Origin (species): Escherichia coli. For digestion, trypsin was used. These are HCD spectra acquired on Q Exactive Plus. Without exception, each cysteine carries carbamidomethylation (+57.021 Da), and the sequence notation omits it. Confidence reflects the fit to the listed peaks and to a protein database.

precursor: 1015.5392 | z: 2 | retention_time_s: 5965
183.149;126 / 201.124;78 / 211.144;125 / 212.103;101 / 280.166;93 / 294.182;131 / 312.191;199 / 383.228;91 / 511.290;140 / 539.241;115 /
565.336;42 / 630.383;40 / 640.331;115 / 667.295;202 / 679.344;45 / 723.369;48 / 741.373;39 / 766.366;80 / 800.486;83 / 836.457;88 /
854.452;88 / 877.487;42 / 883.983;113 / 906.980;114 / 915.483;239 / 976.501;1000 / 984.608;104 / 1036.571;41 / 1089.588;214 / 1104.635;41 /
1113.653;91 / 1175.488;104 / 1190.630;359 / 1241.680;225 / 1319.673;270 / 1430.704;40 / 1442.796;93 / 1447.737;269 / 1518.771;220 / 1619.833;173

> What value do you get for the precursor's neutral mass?
2029.064 Da, where the mass equals 2 times (m/z − 1.00728).

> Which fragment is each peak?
{"539.241": "y4", "667.295": "y5", "766.366": "y6", "976.501": "y8", "1089.588": "y9", "1190.630": "y10", "1319.673": "y11", "1447.737": "y12", "1518.771": "y13", "1619.833": "y14", "915.483": "y16++", "201.124": "b2", "1430.704": "y12-NH3", "280.166": "b3-H2O", "565.336": "b6-H2O", "1036.571": "b10-H2O", "183.149": "int(PL-CO)", "211.144": "int(PL)", "294.182": "int(TPL-H2O)", "312.191": "int(TPL)", "383.228": "int(PLTA)", "511.290": "int(PLTAQ)", "640.331": "int(PLTAQE)"}

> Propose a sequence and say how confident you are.
VTPLTAQETLPLVQCFGR
Estimated confidence: very strong, 99%

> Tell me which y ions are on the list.
y4, y5, y6, y8, y9, y10, y11, y12, y13, y14 and y16.